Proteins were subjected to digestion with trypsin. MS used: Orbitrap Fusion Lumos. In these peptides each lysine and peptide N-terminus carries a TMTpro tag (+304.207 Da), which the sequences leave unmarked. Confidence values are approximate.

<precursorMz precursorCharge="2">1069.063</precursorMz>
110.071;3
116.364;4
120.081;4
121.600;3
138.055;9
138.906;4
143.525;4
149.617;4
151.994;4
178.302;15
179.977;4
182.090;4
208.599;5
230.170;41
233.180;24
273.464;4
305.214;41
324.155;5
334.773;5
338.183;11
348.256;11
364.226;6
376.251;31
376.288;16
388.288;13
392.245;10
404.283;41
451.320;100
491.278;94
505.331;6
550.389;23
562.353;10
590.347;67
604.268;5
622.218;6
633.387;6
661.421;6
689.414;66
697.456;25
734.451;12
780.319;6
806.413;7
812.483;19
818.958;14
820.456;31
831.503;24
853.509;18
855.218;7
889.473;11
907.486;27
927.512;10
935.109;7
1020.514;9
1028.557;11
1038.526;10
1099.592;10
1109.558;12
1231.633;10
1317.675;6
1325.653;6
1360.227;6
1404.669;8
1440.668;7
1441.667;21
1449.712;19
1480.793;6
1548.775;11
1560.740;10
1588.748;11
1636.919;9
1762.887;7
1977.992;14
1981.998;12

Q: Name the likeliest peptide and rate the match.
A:
1. ADVVMSMATDDFVK (0.99)

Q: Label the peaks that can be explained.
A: 120.081 [imm. F]; 305.214 [whole tag]; 348.256 [a1]; 376.251 [b1]; 451.320 [y1]; 491.278 [b2]; 550.389 [y2]; 562.353 [a3]; 590.347 [b3]; 661.421 [a4]; 689.414 [b4]; 697.456 [y3]; 812.483 [y4]; 820.456 [b5]; 889.473 [b6-H2O]; 907.486 [b6]; 927.512 [y5]; 1020.514 [b7-H2O]; 1028.557 [y6]; 1038.526 [b7]; 1099.592 [y7]; 1109.558 [b8]; 1317.675 [y9]; 1440.668 [b11]

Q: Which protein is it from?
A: Hydroxysteroid dehydrogenase-like protein 2 (Hsdl2, Q2TPA8), residues 437 to 450.

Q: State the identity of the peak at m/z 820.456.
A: Peak m/z 820.456 -> b5: the first 5 residues (ADVVM), charge 1+.

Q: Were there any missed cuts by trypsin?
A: No, none.

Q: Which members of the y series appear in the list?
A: y1, y2, y3, y4, y5, y6, y7 and y9.